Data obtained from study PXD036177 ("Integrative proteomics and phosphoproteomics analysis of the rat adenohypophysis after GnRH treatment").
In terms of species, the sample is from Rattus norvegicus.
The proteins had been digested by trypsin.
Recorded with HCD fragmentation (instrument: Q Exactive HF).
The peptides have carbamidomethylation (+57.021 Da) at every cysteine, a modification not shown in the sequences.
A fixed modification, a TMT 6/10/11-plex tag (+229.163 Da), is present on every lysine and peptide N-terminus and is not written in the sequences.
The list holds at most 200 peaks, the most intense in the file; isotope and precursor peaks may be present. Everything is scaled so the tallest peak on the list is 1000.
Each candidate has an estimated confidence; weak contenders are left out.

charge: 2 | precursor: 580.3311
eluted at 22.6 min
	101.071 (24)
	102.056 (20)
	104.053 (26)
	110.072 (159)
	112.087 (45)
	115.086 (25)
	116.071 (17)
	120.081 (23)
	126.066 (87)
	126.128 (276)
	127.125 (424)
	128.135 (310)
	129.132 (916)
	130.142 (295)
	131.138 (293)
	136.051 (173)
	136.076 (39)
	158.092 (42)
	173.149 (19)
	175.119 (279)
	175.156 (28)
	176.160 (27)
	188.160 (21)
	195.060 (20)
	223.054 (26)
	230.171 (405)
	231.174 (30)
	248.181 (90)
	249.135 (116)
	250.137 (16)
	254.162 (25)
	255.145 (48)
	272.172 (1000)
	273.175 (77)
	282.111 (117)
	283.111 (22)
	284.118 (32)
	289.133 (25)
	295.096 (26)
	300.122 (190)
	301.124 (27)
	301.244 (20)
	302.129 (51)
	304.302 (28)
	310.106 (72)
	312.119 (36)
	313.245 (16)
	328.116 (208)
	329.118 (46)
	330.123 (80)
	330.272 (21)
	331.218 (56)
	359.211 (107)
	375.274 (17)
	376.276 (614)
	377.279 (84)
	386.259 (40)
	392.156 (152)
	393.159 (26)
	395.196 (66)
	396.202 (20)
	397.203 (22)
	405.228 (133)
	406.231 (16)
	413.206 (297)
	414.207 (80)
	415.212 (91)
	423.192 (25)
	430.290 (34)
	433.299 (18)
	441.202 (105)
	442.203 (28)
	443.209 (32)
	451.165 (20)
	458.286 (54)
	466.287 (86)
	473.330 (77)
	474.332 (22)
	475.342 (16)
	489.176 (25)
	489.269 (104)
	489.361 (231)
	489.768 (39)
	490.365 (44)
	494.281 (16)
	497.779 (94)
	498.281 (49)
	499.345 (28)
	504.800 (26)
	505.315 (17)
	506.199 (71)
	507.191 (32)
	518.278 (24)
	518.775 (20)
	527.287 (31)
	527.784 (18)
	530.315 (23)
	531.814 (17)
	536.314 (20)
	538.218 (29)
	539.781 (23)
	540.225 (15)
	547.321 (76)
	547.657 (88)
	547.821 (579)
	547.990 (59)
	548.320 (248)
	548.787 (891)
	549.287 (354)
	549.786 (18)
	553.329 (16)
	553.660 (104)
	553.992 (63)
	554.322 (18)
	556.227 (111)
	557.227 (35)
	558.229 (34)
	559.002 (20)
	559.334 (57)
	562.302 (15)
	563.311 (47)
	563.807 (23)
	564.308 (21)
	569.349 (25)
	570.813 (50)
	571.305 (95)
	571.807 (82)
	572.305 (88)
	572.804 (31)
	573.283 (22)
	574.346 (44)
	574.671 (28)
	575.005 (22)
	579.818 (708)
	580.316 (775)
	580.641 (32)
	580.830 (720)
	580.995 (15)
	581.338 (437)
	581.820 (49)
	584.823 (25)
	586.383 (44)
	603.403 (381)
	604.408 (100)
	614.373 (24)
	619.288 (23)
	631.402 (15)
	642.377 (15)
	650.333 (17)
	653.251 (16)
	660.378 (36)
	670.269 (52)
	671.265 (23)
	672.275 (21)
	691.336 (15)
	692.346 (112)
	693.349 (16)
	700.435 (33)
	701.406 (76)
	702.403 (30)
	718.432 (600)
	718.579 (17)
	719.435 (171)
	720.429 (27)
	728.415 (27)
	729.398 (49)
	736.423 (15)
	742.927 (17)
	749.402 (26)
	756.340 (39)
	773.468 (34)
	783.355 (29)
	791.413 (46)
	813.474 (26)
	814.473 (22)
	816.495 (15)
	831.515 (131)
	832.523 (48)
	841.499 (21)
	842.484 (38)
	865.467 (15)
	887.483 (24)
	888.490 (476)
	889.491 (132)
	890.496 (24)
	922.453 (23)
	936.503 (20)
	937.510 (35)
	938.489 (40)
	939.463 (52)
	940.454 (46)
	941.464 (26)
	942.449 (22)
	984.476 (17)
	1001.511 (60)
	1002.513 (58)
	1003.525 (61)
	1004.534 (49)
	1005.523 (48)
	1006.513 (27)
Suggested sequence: EVTTIDPR 98%
Mods: only the fixed ones; Molecular formula: C47[13C]4H87N12[15N]O17; Monoisotopic mass: 1158.6447 Da; Precursor error: +2.5 ppm; Intensity explained: 28%; Bond coverage: 7 of 7; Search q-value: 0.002; Taxon: Rattus norvegicus; Order not fixed by the main ion series: none
Peak identities: 102.056 E immonium, 112.087 R-NH3 immonium, 126.128 reporter ion, 127.125 reporter ion, 128.135 reporter ion, 129.132 reporter ion, 130.142 reporter ion, 131.138 reporter ion, 158.092 y1-NH3, 175.119 y1, 230.171 cleaved tag, 231.174 cleaved tag M+1, 254.162 y2-H2O, 255.145 y2-NH3, 272.172 y2, 273.175 y2 M+1, 331.218 a1, 359.211 b1, 430.290 a2, 458.286 b2, 559.334 b3, 642.377 b4-H2O, 660.378 b4, 773.468 b5, 888.490 b6, 889.491 b6 M+1, 890.496 b6 M+2